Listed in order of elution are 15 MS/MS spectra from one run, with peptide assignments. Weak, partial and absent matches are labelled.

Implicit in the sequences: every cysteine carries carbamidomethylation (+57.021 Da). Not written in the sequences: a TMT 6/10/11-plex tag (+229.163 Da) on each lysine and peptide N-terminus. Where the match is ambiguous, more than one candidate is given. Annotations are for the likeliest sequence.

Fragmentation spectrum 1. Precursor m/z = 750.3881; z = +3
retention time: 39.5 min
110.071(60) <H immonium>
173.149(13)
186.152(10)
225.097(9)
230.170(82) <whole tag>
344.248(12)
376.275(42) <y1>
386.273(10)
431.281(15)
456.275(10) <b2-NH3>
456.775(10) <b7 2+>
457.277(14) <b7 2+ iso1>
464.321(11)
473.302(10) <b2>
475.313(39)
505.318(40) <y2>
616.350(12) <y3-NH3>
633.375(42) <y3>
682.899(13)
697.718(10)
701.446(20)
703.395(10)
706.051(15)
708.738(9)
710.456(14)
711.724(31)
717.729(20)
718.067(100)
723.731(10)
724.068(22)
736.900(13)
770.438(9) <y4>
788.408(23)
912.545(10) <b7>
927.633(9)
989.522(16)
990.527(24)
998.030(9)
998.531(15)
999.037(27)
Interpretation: SRPLATGPSS[Phospho]QSHQEK via the M+1 peak [speculative, 30%] / SRPLATGPS[Phospho]SQSHQEK via the M+1 peak [speculative, 30%] / SRPLATGPSSQS[Phospho]HQEK via the M+1 peak [speculative, 30%]
The doubt is over which residue is modified.

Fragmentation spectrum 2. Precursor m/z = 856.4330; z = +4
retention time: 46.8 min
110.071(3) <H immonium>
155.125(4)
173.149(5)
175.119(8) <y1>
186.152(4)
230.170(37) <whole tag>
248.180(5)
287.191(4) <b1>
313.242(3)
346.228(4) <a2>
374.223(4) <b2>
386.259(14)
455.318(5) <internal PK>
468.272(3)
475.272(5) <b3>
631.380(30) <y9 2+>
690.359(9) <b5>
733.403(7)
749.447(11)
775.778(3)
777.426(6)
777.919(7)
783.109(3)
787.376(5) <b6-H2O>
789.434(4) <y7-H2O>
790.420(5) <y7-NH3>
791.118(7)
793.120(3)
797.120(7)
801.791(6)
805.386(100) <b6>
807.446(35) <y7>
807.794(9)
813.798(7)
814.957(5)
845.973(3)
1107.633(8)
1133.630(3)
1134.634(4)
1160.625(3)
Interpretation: GSTTNDPPKQS[Phospho]PGSTS[Phospho]PKPPHTLSR via the M+1 peak [tentative, 60%] / GSTTNDPPKQS[Phospho]PGS[Phospho]TSPKPPHTLSR via the M+1 peak [speculative, 10%] / GSTTNDPPKQSPGS[Phospho]TS[Phospho]PKPPHTLSR via the M+1 peak [speculative, 5%] / GSTTNDPPKQS[Phospho]PGST[Phospho]SPKPPHTLSR via the M+1 peak [speculative, 5%]
The doubt is over which residue is modified.

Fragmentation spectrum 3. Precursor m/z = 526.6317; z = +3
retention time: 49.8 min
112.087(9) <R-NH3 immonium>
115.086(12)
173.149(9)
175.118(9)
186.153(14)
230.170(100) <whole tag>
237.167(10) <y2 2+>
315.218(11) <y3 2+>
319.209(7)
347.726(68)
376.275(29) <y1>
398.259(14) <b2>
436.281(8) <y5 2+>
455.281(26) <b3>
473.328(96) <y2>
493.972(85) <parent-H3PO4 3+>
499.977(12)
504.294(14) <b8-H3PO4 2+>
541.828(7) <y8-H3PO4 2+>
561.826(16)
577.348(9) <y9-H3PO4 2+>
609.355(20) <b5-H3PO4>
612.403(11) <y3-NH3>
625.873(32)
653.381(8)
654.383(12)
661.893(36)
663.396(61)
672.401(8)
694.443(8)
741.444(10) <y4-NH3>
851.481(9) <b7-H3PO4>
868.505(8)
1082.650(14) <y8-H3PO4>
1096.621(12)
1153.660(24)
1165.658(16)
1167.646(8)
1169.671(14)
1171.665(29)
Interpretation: PAGAT[Phospho]LERPK [firm, 99%]
Explained intensity: 53%

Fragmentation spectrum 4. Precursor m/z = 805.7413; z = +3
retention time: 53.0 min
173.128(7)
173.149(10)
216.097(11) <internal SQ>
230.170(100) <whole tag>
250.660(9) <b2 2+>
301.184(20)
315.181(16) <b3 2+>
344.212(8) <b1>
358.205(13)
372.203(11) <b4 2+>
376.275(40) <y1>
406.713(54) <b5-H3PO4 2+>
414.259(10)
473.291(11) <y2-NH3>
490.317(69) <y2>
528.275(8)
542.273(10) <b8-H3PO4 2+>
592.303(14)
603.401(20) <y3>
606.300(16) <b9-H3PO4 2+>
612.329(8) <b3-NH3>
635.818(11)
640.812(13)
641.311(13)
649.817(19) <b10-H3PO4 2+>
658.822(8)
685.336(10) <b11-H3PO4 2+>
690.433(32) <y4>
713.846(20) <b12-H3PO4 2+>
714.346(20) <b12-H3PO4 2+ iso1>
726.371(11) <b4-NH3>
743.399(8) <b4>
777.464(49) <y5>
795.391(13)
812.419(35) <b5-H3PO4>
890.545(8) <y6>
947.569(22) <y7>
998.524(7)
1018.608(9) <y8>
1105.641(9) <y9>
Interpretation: NRENS[Phospho]PSSQSAGLSSINK via the M+1 peak [firm, 98%]
Explained intensity: 81%

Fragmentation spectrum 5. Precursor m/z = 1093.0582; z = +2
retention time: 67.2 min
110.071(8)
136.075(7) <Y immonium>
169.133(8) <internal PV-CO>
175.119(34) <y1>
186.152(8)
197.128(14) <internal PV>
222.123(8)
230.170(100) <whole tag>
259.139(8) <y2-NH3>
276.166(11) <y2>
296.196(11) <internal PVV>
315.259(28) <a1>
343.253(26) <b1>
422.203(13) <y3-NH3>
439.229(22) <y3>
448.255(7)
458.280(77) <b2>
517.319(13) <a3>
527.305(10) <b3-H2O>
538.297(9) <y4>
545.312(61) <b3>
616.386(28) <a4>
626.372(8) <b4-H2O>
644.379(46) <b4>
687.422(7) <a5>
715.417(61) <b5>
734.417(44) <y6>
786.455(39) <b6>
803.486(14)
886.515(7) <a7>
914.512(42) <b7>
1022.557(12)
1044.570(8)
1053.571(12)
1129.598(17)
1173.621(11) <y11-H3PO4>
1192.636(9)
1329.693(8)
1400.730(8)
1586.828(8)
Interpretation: IDSVAAQPTATS[Phospho]PVVYTR [fair, 80%] / IDSVAAQPT[Phospho]ATSPVVYTR [speculative, 10%] / IDSVAAQPTAT[Phospho]SPVVYTR [speculative, 5%]
The doubt is over which residue is modified.

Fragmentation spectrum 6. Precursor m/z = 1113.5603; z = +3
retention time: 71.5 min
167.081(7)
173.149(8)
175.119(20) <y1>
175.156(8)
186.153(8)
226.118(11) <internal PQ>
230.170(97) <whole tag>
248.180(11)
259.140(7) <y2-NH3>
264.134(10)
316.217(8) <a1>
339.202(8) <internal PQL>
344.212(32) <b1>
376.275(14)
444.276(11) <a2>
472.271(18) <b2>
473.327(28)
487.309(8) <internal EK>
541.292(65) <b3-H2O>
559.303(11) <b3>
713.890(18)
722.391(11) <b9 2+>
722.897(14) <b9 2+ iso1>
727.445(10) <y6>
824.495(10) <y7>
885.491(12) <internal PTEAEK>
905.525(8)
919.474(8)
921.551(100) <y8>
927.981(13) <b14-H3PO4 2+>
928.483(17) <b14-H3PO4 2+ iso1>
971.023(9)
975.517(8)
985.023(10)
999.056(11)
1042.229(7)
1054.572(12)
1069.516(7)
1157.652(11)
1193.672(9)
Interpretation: NQSPTEAEKPASSS[Phospho]LPSS[Phospho]PPPQLLTR via the M+1 peak [speculative, 20%] / NQS[Phospho]PTEAEKPASSSLPSS[Phospho]PPPQLLTR via the M+1 peak [speculative, 15%] / NQSPTEAEKPAS[Phospho]SSLPSS[Phospho]PPPQLLTR via the M+1 peak [speculative, 10%] / NQSPT[Phospho]EAEKPASSSLPSS[Phospho]PPPQLLTR via the M+1 peak [speculative, 10%]
The doubt is over which residue is modified.

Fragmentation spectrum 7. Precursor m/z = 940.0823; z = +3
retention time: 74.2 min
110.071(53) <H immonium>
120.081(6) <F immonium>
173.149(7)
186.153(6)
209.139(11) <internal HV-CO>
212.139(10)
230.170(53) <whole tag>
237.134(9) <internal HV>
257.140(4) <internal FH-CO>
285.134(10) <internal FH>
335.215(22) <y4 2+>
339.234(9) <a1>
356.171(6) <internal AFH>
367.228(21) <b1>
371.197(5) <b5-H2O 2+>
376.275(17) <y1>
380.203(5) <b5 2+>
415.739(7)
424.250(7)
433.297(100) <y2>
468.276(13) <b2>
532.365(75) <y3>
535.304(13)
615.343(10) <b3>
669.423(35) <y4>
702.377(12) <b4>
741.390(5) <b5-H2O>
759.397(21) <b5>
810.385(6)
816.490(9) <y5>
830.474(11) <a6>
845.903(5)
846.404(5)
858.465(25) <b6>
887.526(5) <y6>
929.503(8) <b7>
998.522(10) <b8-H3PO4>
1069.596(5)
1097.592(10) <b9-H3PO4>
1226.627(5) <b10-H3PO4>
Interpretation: HTFSGVAS[Phospho]VES[Phospho]S[Phospho]SGEAFHVGK [speculative, 30%] / HTFSGVAS[Phospho]VESS[Phospho]S[Phospho]GEAFHVGK [speculative, 25%] / HTFSGVAS[Phospho]VES[Phospho]SS[Phospho]GEAFHVGK [speculative, 25%] / HTFSGVASVES[Phospho]S[Phospho]S[Phospho]GEAFHVGK [speculative, 15%]
The doubt is over which residue is modified.

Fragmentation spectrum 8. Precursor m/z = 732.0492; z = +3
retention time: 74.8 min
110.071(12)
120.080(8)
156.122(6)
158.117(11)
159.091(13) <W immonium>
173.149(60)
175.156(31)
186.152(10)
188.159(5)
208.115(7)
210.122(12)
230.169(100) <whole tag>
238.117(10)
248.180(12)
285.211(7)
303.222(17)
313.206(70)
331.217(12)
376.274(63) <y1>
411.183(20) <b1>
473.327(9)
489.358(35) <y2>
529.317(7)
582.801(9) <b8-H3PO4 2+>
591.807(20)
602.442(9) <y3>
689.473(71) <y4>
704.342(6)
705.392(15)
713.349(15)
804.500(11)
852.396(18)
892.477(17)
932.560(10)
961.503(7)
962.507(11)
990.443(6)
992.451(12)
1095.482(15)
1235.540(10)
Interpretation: T[Phospho]PPRWAEDQNSLLK via the M+1 peak [fair, 70%] / TPPRWAEDQN[Deamidated]S[Phospho]LLK [speculative, 5%]

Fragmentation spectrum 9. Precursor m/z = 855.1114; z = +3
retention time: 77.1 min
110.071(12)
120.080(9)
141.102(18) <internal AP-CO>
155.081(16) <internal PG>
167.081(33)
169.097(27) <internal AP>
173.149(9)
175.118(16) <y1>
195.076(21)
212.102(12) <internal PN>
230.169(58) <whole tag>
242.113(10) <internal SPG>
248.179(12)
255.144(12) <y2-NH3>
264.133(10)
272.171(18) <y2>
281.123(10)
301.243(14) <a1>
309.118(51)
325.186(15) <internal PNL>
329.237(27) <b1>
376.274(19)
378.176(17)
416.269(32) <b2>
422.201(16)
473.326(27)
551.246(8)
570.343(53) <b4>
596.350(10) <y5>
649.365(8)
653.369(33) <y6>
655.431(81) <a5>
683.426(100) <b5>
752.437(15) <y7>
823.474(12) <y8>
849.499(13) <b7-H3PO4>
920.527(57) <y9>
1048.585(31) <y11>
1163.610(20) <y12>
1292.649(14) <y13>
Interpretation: VSPGLPS[Phospho]PNLEN[Deamidated]GAPAVGPVQPR [good, 90%]
Explained intensity: 73%

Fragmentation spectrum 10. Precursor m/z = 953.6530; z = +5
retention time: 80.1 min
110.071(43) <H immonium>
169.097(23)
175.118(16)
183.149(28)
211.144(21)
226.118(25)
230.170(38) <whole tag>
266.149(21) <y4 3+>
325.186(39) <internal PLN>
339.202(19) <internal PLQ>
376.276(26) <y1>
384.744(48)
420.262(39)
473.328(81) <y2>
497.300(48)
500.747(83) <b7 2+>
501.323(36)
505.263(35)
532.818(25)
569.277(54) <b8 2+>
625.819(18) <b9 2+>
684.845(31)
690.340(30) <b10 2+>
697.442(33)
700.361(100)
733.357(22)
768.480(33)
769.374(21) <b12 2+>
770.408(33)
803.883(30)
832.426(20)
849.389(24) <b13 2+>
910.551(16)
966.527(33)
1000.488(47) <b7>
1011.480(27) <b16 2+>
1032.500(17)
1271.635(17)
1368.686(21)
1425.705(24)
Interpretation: DREGPTDHLESACPLNLPLQNNHTAADMYLS[Phospho]PVRS[Phospho]PK via the M+2 peak [tentative, 50%] / DREGPTDHLESACPLNLPLQNNHTAADMY[Phospho]LSPVRS[Phospho]PK via the M+2 peak [speculative, 15%] / DREGPTDHLESACPLNLPLQNNHT[Phospho]AADMYLSPVRS[Phospho]PK via the M+2 peak [speculative, 15%]
The doubt is over which residue is modified.

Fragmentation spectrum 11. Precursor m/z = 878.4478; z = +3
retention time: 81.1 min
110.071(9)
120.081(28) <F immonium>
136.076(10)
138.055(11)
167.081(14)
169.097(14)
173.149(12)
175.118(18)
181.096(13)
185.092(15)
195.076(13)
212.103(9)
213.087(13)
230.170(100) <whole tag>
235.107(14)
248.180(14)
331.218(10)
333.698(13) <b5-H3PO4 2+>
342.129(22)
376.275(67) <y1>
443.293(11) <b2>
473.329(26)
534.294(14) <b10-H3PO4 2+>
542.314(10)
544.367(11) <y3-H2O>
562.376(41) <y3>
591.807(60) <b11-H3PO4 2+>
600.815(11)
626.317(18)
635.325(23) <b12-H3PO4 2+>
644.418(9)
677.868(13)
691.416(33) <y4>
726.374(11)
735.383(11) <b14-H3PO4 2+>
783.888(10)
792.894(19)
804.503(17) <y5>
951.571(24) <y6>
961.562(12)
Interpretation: GRPGS[Phospho]GTSGVDSLSNFIESVK via the M+1 peak [fair, 70%] / GRPGSGTS[Phospho]GVDSLSNFIESVK via the M+1 peak [speculative, 10%] / GRPGSGTSGVDS[Phospho]LSN[Deamidated]FIESVK [speculative, 10%] / GRPGSGT[Phospho]SGVDSLSNFIESVK via the M+1 peak [speculative, 5%]

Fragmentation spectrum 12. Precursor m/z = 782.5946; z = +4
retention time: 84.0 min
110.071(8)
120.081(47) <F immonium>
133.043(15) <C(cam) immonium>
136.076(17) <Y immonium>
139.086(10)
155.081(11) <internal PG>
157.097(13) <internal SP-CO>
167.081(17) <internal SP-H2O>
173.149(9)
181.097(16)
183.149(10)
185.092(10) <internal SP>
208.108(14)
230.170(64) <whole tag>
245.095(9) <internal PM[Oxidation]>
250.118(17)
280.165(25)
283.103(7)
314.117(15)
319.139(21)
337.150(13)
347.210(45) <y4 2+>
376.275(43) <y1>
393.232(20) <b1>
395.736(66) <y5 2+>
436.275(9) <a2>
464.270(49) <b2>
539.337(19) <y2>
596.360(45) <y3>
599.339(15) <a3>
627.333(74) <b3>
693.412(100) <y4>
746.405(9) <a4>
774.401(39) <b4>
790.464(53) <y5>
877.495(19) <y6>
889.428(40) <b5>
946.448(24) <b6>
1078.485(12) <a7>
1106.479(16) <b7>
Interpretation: YAYFN[Deamidated]GCS[Phospho]S[Phospho]PTAPLSPM[Oxidation]SPPGYK [good, 90%]
Explained intensity: 84%

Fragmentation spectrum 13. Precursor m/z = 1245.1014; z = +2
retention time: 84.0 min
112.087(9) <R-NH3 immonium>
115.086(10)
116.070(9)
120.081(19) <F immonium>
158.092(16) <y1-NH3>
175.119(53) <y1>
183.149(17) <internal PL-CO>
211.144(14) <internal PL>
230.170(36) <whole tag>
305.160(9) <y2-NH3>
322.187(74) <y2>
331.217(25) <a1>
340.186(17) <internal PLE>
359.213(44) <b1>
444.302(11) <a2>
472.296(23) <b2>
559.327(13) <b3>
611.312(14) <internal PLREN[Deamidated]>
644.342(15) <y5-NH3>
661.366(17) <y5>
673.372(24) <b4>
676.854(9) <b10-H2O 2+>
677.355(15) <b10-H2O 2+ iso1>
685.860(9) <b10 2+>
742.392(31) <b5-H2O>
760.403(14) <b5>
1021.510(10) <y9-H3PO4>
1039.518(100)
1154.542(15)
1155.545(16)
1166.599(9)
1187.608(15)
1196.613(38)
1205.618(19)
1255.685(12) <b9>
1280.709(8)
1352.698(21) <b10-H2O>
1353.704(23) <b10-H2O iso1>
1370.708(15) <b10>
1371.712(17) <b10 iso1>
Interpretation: ELSNSPLREN[Deamidated]S[Phospho]FGSPLEFR [good, 90%]
Explained intensity: 72%

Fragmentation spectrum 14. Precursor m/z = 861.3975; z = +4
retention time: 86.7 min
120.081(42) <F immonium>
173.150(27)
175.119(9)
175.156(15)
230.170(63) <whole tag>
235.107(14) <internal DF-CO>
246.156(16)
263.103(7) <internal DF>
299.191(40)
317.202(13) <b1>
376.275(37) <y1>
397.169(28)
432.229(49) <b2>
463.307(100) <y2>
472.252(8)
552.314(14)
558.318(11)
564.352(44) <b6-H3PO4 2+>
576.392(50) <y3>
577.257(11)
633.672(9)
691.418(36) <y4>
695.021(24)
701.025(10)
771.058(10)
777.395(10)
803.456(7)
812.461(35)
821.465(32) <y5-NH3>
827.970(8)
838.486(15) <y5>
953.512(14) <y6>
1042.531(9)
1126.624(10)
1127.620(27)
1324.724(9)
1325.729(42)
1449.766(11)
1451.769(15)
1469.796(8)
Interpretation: SDLRKS[Phospho]PVFS[Phospho]DEDS[Phospho]DLDFDISK [good, 85%]
Explained intensity: 55%

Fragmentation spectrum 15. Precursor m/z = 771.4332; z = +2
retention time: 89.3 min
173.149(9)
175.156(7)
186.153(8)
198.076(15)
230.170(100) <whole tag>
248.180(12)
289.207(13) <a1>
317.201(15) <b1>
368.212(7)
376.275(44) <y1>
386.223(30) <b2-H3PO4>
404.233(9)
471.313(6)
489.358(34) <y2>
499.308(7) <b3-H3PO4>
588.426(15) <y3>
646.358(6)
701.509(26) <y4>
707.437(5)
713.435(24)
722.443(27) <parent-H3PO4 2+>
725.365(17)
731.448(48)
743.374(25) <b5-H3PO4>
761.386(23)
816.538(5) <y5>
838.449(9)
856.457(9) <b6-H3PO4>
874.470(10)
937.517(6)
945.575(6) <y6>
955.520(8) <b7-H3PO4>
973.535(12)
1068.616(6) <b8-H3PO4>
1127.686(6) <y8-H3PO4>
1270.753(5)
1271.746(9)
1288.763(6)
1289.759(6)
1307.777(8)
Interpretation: SS[Phospho]LEDLVLK [firm, 98%]
Explained intensity: 59%

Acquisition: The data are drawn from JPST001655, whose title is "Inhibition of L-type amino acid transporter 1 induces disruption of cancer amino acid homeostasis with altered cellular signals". The material is from Homo sapiens. Phosphoproteomics of three human biliary tract cancer cell lines treated briefly with the LAT1 inhibitor JPH203 versus untreated controls. Cells were treated for 15 or 30 minutes to find immediate phosphorylation signaling changes. The sample: material: biliary tract cancer cells; strain: KKU-100; time: 15 min; extract: Fe(III)-IMAC phosphopeptide enrichment. Proteins were cut into peptides with trypsin. The mass spectrometer used for acquisition was Q Exactive.